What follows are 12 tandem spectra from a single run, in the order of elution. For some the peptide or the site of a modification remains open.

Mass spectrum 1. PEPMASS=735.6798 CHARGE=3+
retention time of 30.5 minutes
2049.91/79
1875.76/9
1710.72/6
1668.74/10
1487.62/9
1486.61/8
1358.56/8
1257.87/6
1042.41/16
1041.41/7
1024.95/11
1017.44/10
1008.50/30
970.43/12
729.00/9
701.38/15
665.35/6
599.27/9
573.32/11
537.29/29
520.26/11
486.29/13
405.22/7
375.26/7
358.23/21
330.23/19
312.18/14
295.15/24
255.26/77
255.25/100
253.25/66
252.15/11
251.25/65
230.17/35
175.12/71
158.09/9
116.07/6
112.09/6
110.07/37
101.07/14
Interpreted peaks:
y1+	175.12
y2+	312.18
y4+	537.29
y5+	665.35
y8+	1008.50
b1+	358.23
b2+	486.29
b3+	573.32
b4+	701.38
b13+	1668.74
y1-NH3+	158.09
y2-NH3+	295.15
y4-NH3+	520.26
y13-NH3+	1487.62
a1+	330.23
immonium Q	101.07
immonium H	110.07
immonium R-NH3	112.09
whole tag	230.17
What it could be:
1) [+229.1629]-QQSQQGSSDSQQQPQHR + a sodium ion in place of a proton (+21.982 Da) (site open) 0.90

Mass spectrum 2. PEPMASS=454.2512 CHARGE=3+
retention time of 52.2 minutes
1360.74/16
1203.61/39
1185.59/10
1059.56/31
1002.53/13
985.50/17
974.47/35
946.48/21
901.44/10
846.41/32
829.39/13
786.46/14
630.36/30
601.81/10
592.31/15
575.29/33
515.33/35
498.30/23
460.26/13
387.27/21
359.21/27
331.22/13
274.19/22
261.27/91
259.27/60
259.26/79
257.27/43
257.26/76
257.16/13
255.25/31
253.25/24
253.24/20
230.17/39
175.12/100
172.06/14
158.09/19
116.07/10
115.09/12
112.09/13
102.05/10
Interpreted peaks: no ion series assigned
What it could be: not identified

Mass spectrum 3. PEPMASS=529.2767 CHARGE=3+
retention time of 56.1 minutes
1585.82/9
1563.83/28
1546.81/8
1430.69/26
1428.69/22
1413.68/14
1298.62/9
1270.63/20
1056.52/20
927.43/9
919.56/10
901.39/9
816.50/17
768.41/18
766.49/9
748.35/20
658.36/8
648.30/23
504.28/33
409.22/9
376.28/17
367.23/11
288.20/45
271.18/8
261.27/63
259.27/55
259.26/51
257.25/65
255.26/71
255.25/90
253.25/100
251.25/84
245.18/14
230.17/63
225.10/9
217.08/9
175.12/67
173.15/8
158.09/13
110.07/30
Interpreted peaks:
y1+	175.12
y2+	288.20
y4+	504.28
y6+	748.35
b7+	1298.62
y1-NH3+	158.09
y2-NH3+	271.18
a7+	1270.63
parent+	1585.82
whole tag	230.17
What it could be:
1) [+229.1629]-NK[+229.1629]DEDSELR with a sodium ion in place of a proton (+21.982 Da) (unlocalised) 0.90

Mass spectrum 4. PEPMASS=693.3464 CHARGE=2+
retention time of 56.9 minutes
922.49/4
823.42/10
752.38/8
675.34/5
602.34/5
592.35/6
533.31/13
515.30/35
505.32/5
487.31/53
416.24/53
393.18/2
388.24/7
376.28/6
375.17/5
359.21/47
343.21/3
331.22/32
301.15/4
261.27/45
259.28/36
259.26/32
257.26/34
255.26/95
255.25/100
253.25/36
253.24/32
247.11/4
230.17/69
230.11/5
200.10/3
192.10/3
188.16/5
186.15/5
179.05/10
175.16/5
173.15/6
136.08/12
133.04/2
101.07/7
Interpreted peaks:
y1+	376.28
y2+	505.32
y3+	592.35
y4+	752.38
y5+	823.42
y6+	922.49
b3+	393.18
y2-H2O+	487.31
b2-H2O+	247.11
b3-H2O+	375.17
immonium Q	101.07
immonium C(cam)	133.04
immonium Y	136.08
whole tag	230.17
What it could be:
1) YTQAVAC[+57.0215]SEK[+229.1629] 0.90
Chemical formula: C56[13C]4H97N14[15N]O20S
Calculated mass: 1384.6860 Da
Share of listed intensity explained: 23%

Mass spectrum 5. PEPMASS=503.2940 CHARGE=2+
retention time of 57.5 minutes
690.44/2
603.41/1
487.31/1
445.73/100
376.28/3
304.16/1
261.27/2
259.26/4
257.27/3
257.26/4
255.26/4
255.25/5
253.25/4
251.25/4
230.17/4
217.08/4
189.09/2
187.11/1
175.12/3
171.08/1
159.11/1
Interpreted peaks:
y1+	376.28
y3+	603.41
y4+	690.44
b2+	217.08
y2-NH3+	487.31
a2+	189.09
whole tag	230.17
What it could be:
1) TDVSVQK[+229.1629] 0.85
Chemical formula: C40[13C]4H77N10[15N]O15
Calculated mass: 1004.5705 Da
Share of listed intensity explained: 12%

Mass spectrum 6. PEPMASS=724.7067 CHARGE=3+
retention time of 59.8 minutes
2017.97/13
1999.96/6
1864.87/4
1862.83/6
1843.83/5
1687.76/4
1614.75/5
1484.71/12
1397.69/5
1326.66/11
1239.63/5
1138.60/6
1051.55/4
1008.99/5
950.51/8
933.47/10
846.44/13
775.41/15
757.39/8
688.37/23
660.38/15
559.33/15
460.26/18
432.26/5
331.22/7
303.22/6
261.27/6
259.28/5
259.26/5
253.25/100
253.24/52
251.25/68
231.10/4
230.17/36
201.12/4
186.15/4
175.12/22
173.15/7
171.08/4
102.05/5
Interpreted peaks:
y1+	175.12
y6+	950.51
y7+	1051.55
y8+	1138.60
y9+	1239.63
y10+	1326.66
y11+	1397.69
y12+	1484.71
b1+	331.22
b2+	460.26
b3+	559.33
b4+	688.37
b5+	775.41
b6+	846.44
b7+	933.47
b5-H2O+	757.39
a1+	303.22
a2+	432.26
a4+	660.38
immonium E	102.05
whole tag	230.17
What it could be:
1) [+229.1629]-TEVESASTSTSSEK[+229.1629]DR 0.75

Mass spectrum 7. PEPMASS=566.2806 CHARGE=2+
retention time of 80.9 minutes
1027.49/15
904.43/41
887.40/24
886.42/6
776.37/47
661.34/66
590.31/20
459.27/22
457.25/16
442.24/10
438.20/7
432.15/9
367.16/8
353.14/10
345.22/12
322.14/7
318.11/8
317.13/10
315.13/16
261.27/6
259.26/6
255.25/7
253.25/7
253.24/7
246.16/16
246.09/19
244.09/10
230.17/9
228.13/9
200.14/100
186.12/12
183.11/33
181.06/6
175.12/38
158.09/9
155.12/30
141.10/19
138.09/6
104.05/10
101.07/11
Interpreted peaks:
y1+	175.12
y2+	246.16
y3+	345.22
y4+	459.27
y5+	590.31
y6+	661.34
y7+	776.37
y8+	904.43
b2+	228.13
y1-NH3+	158.09
y4-NH3+	442.24
y8-NH3+	887.40
a2+	200.14
internal-QD	244.09
internal-MN	246.09
internal-QDA	315.13
internal-AMN	317.13
internal-DAM	318.11
internal-DAMN	432.15
immonium Q	101.07
immonium M	104.05
What it could be:
1) NLQDAMNVAR 0.99
Chemical formula: C45H78N16O16S
Calculated mass: 1130.5502 Da
Share of listed intensity explained: 70%

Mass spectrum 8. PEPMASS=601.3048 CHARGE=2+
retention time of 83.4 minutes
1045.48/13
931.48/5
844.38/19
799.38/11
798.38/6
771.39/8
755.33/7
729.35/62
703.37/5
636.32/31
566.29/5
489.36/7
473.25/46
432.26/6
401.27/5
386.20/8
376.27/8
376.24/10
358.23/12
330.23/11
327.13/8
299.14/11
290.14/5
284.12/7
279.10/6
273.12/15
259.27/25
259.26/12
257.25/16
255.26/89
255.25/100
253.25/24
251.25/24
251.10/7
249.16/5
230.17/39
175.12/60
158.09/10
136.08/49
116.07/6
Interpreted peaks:
y1+	175.12
y2+	290.14
y4+	566.29
y5+	729.35
y6+	844.38
b1+	358.23
b2+	473.25
b3+	636.32
b4+	799.38
y1-NH3+	158.09
y2-NH3+	273.12
y3-NH3+	386.20
a1+	330.23
a4+	771.39
internal-N[+0.9840]Y-CO	251.10
internal-N[+0.9840]Y	279.10
internal-YY-CO	299.14
internal-YY	327.13
immonium Y	136.08
whole tag	230.17
What it could be:
1) [+229.1629]-QN[+0.9840]YYLDR 0.99
Chemical formula: C51[13C]4H81N12[15N]O17
Calculated mass: 1200.5978 Da
Share of listed intensity explained: 53%

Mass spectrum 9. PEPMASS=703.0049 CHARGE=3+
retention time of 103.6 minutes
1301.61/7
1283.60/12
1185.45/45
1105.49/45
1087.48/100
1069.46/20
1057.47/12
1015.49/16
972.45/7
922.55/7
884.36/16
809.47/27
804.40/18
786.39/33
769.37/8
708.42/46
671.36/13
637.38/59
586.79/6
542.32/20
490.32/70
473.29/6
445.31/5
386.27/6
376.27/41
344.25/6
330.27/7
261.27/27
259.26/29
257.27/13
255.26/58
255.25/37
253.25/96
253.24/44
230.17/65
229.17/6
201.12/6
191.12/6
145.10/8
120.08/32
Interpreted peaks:
y1+	376.27
y2+	490.32
y3+	637.38
y4+	708.42
y5+	809.47
y6+	922.55
b1+	386.27
b5+	884.36
b8+	1185.45
y2-NH3+	473.29
b3-H3PO4+	542.32
b4-H3PO4+	671.36
b5-H3PO4+	786.39
b7-H3PO4+	972.45
b8-H3PO4+	1087.48
b10-H3PO4+	1301.61
a2+	445.31
immonium F	120.08
whole tag	230.17
What it could be:
1) [+229.1629]-RSS[+79.9663]EDEGDLTAFNK[+229.1629] 0.50
2) [+229.1629]-RS[+79.9663]SEDEGDLTAFNK[+229.1629] 0.40
Localization is not certain.

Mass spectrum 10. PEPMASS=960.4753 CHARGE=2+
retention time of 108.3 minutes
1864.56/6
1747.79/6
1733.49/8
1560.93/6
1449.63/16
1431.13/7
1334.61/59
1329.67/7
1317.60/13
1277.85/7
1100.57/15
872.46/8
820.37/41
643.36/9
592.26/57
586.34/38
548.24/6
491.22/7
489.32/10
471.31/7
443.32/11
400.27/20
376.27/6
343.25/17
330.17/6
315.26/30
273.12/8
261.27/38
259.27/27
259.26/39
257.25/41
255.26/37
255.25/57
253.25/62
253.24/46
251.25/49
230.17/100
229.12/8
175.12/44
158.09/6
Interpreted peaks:
y1+	175.12
y4+	491.22
y5+	592.26
y7+	820.37
y12+	1334.61
y13+	1449.63
b1+	343.25
b2+	400.27
b3+	471.31
b4+	586.34
b5+	643.36
b7+	872.46
b9+	1100.57
y1-NH3+	158.09
y2-NH3+	273.12
a1+	315.26
a3+	443.32
internal-ID	229.12
internal-TID	330.17
whole tag	230.17
What it could be:
1) [+229.1629]-IGAN[+0.9840]GQTIDIDTNSN[+0.9840]R 0.95
Chemical formula: C75[13C]4H131N22[15N]O32
Calculated mass: 1918.9435 Da
Share of listed intensity explained: 52%

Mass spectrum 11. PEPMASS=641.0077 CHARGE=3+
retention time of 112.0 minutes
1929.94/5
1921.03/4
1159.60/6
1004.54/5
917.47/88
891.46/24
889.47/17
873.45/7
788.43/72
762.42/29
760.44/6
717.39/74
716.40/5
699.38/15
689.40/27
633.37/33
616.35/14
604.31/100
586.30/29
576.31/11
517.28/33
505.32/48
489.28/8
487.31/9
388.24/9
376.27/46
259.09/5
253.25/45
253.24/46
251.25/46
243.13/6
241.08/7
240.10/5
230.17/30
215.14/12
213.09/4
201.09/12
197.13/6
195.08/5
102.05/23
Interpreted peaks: no ion series assigned
What it could be: not identified

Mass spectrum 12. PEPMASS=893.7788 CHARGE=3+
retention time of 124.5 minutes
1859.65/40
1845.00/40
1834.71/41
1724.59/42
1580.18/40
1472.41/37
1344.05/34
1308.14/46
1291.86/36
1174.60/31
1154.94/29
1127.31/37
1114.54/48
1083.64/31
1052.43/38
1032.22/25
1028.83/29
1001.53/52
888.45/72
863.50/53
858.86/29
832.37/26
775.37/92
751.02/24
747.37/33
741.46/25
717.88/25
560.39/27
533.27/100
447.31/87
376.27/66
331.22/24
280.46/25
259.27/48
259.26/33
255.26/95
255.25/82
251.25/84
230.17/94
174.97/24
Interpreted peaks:
y1+	376.27
y2+	447.31
y3+	560.39
y6+	863.50
b1+	331.22
b3+	533.27
b6+	775.37
b7+	888.45
b8+	1001.53
whole tag	230.17
What it could be:
1) [+229.1629]-TSN[+0.9840]GGQLLDDENVDQDSTLAK[+229.1629] 0.90
Chemical formula: C105[13C]8H185N27[15N]2O45
Calculated mass: 2678.3288 Da
Share of listed intensity explained: 36%

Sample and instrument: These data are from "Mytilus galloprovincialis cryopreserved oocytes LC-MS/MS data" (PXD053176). Organism(s): Mytilus galloprovincialis. Conditions of this sample: material: oocytes; multiplexed conditions: seawater control, DMSO 1.5 M, ethylene glycol 1.5 M, each cryoprotectant with flash freezing or monitored slow freezing; fraction: 1. Proteolysis was carried out with trypsin. Instrument used: LTQ Orbitrap Elite.